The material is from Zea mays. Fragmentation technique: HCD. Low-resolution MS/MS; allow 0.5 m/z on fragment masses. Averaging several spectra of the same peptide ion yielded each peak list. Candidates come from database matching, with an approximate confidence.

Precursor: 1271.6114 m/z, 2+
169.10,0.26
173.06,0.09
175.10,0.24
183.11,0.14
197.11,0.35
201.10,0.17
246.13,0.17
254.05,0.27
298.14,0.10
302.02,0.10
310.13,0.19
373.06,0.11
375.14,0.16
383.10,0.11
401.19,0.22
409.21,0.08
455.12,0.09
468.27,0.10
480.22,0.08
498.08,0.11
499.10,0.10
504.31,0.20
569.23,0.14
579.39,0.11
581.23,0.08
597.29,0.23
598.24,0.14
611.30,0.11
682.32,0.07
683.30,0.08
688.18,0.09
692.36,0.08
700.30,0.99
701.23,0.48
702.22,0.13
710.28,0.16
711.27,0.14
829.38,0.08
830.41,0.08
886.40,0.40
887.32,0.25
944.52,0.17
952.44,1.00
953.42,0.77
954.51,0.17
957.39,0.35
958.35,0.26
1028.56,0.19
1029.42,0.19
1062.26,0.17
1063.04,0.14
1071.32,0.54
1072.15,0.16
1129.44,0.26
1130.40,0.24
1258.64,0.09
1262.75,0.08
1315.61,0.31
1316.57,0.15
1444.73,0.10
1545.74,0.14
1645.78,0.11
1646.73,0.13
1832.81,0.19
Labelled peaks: 175.10 [y1] | 246.13 [y2] | 375.14 [y3] | 504.31 [y4] | 700.30 [y6] | 829.38 [y7] | 886.40 [y8] | 957.39 [y9] | 1028.56 [y10] | 1129.44 [y11] | 1258.64 [y12] | 1315.61 [y13] | 1444.73 [y14] | 1545.74 [y15] | 1646.73 [y16] | 1832.81 [y18] | 1071.32 [y21^2] | 201.10 [b2] | 401.19 [b4] | 597.29 [b6] | 710.28 [b7] | 683.30 [y6-NH3] | 183.11 [b2-H2O] | 254.05 [b3-H2O] | 383.10 [b4-H2O] | 480.22 [b5-H2O] | 579.39 [b6-H2O] | 692.36 [b7-H2O] | 173.06 [a2] | 569.23 [a6] | 1262.75 [p-H2O^2] | 701.23 [y6 13C] | 887.32 [y8 13C] | 958.35 [y9 13C] | 1316.57 [y13 13C]
First choice: VTAEPVIGETTEGQ[+0.9840]TAAGEPVEEAR, 99%
Bonds covered: 19 of 24
Order not fixed by the main ion series: V1-T2, A3-E4, P5-V6, G8-E9, P20-V21